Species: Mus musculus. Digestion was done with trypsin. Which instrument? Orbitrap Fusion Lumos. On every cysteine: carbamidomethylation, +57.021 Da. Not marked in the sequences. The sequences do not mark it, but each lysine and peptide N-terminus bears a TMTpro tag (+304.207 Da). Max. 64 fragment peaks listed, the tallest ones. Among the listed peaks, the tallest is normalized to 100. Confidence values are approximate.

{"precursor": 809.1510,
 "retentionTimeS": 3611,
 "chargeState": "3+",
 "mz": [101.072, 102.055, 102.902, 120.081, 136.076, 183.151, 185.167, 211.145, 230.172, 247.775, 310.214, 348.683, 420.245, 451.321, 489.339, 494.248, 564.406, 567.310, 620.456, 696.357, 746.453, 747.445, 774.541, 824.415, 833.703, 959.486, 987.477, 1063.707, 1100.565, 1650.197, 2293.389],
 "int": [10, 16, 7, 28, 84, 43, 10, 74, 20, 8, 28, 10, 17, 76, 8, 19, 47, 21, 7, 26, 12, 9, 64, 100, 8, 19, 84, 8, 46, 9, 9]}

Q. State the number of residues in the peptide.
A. Residue count: 15.

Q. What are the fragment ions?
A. imm. Q 101.072; imm. E 102.055; imm. F 120.081; imm. Y 136.076; internal LP-CO 183.151; internal LP 211.145; internal PLV 310.214; b1 420.245; y1 451.321; y2 564.406; b2 567.310; b3 696.357; y4 774.541; b4 824.415; a5 959.486; b5 987.477; b6 1100.565

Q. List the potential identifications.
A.
1. DFEQYLPLVIEPLIK, 0.99

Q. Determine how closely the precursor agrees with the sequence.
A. Error in ppm: +6.0 (calculated m/z 809.1461).

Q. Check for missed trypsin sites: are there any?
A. No.